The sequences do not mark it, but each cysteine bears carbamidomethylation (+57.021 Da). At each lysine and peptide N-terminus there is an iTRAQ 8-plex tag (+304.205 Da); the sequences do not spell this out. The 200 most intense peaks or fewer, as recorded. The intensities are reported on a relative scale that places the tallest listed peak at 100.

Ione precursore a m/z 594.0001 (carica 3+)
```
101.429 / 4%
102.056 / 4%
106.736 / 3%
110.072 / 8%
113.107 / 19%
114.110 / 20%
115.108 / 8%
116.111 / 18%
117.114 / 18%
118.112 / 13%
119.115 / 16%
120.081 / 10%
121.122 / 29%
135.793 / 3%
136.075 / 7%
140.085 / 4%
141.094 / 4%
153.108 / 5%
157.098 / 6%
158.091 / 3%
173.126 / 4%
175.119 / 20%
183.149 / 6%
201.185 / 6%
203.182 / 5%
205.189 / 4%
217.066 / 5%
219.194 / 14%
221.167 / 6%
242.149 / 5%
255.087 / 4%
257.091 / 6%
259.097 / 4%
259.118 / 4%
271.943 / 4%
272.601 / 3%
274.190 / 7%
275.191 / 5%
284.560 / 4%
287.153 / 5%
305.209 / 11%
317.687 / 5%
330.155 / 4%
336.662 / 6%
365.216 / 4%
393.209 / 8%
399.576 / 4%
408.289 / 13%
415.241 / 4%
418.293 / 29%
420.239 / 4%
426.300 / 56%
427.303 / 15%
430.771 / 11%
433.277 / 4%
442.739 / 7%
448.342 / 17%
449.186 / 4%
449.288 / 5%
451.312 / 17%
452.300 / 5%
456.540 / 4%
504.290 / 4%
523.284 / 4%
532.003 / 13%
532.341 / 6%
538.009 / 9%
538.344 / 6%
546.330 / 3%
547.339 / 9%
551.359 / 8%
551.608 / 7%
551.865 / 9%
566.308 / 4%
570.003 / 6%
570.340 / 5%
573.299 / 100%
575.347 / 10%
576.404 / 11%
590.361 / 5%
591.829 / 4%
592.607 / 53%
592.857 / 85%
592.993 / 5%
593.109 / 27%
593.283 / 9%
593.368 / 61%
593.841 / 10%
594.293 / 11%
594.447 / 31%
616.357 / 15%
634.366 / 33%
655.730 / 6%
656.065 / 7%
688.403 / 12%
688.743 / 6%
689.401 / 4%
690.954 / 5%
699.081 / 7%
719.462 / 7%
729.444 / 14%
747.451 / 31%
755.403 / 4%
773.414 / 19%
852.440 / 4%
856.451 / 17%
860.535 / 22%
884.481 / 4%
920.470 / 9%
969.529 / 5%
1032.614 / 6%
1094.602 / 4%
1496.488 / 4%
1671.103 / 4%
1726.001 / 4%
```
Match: IESILM[Oxidation]SLPETAR, 99%
PTMs: oxidation on M6 | Theoretical neutral mass: 1778.9755 Da | Error: +1.7 ppm | Share of listed intensity explained: 37% | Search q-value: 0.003 | Protein match: coproporphyrinogen oxidase (PTTT1_LOCUS49914, A0A8J9T6A5) | Protein's organism: Phaeodactylum tricornutum | Observed mass: 1778.978 Da
Fragment ions:
E immonium: 102.056
tag reporter: 113.107
tag reporter: 114.110
tag reporter: 115.108
tag reporter: 116.111
tag reporter: 117.114
tag reporter: 118.112
tag reporter: 119.115
tag reporter: 121.122
y1-NH3: 158.091
y1: 175.119
y5++: 287.153
tag ion: 305.209
b1: 418.293
b2: 547.339
y5: 573.299
b3-H2O: 616.357
b3: 634.366
a4: 719.462
b4-H2O: 729.444
b4: 747.451
y7-H2O: 755.403
y7: 773.414
y8-CH4SO: 856.451
b5: 860.535
y9-CH4SO: 969.529
b7: 1094.602

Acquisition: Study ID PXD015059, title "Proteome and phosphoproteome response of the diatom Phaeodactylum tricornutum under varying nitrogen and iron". The sample is from Phaeodactylum tricornutum. Experimental condition: material: cells. Protease used: trypsin. Recorded on LTQ Orbitrap Velos.